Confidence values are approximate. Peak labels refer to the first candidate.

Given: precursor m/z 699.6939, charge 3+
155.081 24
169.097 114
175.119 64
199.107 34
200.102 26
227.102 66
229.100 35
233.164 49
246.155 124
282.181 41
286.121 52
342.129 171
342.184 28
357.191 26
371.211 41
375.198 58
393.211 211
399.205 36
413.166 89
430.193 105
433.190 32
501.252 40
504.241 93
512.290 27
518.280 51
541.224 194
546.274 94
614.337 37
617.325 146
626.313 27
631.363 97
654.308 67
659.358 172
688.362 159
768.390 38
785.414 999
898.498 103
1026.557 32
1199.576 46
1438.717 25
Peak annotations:
155.081 → internal GP
169.097 → internal PA
175.119 → y1
199.107 → internal PE-CO
200.102 → internal AQ
227.102 → internal PE
229.100 → internal PM
233.164 → a2
246.155 → y2
282.181 → internal LPA
286.121 → internal GPM
342.129 → internal PED
342.184 → internal PMI
357.191 → y3-H2O
375.198 → y3
393.211 → y7++
399.205 → internal GPMI
413.166 → internal PEDA
433.190 → internal FGPM
504.241 → y4
518.280 → a5
541.224 → internal PEDAQ
546.274 → b5
617.325 → y5
631.363 → a6
654.308 → internal PEDAQL
659.358 → b6
688.362 → y6
768.390 → y7-NH3
785.414 → y7
898.498 → y8
1026.557 → y9
1199.576 → b11
1438.717 → y13
Proposed sequence: LFGPMIPEDAQLPAIEEAR (almost certain, 99%)
Modified residues: none | Molecular formula: C94H149N23O29S | Monoisotopic mass: 2096.0612 Da | Mass error: -0.6 ppm | Share of listed intensity explained: 93% | Bonds covered: 11 of 18 | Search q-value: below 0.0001

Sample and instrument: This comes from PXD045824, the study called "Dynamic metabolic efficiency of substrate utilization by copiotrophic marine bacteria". Species listed for the study: Alteromonas macleodii and Ruegeria pomeroyi DSS-3. The sample: strain: DSS-3; material: cells; medium: glucose + acetate. Peptides were generated by digestion with trypsin. For these measurements the instrument was Orbitrap Fusion.